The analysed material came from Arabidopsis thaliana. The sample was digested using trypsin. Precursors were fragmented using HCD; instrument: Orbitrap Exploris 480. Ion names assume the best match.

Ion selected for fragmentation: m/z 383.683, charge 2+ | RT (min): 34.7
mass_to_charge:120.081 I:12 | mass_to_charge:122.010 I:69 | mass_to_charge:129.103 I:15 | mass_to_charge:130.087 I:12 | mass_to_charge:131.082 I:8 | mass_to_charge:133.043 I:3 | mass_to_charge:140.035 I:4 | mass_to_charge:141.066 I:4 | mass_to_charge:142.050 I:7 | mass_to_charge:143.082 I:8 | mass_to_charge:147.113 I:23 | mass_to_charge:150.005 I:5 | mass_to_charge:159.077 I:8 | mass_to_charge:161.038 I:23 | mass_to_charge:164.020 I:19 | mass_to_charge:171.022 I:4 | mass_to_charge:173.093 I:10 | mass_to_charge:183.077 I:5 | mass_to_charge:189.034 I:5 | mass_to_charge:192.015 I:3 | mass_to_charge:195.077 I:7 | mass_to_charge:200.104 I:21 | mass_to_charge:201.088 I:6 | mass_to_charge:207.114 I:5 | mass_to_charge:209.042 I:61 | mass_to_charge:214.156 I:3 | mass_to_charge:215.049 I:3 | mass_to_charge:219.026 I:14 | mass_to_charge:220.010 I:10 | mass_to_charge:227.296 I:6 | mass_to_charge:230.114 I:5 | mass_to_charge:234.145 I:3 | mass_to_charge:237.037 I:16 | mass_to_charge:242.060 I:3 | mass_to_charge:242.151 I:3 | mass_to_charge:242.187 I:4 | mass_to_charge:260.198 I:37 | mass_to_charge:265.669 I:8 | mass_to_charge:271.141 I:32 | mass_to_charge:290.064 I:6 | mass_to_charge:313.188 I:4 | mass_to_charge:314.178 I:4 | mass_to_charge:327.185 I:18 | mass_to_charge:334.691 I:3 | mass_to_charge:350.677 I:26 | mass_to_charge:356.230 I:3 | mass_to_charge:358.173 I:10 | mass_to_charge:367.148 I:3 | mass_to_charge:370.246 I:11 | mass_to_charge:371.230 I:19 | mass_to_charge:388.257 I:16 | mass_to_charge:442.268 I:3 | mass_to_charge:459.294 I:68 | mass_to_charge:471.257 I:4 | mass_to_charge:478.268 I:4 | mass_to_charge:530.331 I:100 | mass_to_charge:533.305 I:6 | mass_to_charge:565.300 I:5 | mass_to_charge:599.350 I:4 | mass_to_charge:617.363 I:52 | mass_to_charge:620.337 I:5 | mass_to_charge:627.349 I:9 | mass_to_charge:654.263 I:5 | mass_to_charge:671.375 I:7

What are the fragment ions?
{"y1 +K": 147.113, "y2 +L": 260.198, "y3 +Q": 388.257, "y4 +A": 459.294, "y5 +A": 530.331, "y5 2+": 265.669, "y6 +S": 617.363, "b2 +C[+45.9877]S": 237.037, "y1-H2O": 129.103, "y1-NH3": 130.087, "y2-H2O": 242.187, "y3-H2O": 370.246, "y3-NH3": 371.230, "y4-NH3": 442.268, "y6-H2O": 599.350, "b2-H2O": 219.026, "b3-H2O": 290.064, "a1": 122.010, "a2": 209.042, "int SA-CO": 131.082, "int SA-H2O": 141.066, "int AA": 143.082, "int SA": 159.077, "int AQ": 200.104, "int QL-CO": 214.156, "int SAA": 230.114, "int QL": 242.151, "int AAQ": 271.141, "int AQL": 313.188, "int SAAQ": 358.173}

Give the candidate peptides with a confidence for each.
C[+45.9877]SAAQLK
Certainty: secure

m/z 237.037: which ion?
The peak at m/z 237.037 is assigned to b2, which represents the first 2 residues (CS), charge 1+.

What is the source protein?
Pectin acetylesterase 7 (PAE7, Q940J8), residues 296 to 302; number of other genes with the same peptide: 1.

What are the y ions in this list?
y1, y2, y3, y4, y5 and y6.